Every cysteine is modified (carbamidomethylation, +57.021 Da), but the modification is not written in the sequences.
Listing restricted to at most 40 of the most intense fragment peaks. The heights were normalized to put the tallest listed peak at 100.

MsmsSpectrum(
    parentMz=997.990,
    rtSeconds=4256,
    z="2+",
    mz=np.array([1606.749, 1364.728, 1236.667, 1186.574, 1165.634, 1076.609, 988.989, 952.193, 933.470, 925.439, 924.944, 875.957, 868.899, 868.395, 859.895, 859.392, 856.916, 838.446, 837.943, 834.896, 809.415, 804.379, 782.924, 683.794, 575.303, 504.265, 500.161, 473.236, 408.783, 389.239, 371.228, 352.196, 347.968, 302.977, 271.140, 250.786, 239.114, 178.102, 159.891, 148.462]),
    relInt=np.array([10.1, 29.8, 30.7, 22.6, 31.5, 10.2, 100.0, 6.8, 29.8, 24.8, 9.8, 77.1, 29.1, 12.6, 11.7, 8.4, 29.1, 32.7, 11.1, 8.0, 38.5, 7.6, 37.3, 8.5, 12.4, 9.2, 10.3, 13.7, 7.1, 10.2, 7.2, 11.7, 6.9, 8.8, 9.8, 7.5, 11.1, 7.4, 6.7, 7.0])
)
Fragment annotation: y3 +ELK = 389.239; y4 +D = 504.265; y5 +A = 575.303; y7 +PH = 809.415; y10 +SLR = 1165.634; y11 +A = 1236.667; y12 +Q = 1364.728; y14 2+ +SL = 782.924; y16 2+ +AD = 875.957; y17 2+ +N[Deamidated] = 933.470; b11 = 1186.574; b15 = 1606.749; b16 2+ +E = 868.395; b17 2+ +L = 924.944; y3-H2O = 371.228; b5-H2O = 500.161; b16-H2O 2+ = 859.392; parent-H2O 2+ = 988.989; b16-H2O 2+ isotope = 859.895
Top candidate: EN[Deamidated]ADSLQASLRPHADELK (confidence 99%)
Mods: deamidation on N2; Calculated mass: 1993.9705 Da; Taxon: Homo sapiens; Observed mass: 1993.965 Da; Stretches of unproven order: A3-D4, S5-L6, S9-R11, P12-H13

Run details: Taxonomy: Homo sapiens. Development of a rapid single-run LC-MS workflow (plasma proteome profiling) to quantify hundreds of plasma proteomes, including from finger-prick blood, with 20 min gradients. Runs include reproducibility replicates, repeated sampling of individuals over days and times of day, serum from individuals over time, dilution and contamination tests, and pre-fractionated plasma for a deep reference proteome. Experimental condition: extract: depleted plasma, basic reversed-phase peptide fraction; fraction: 4. Digestion protease: trypsin. Precursors were fragmented using HCD.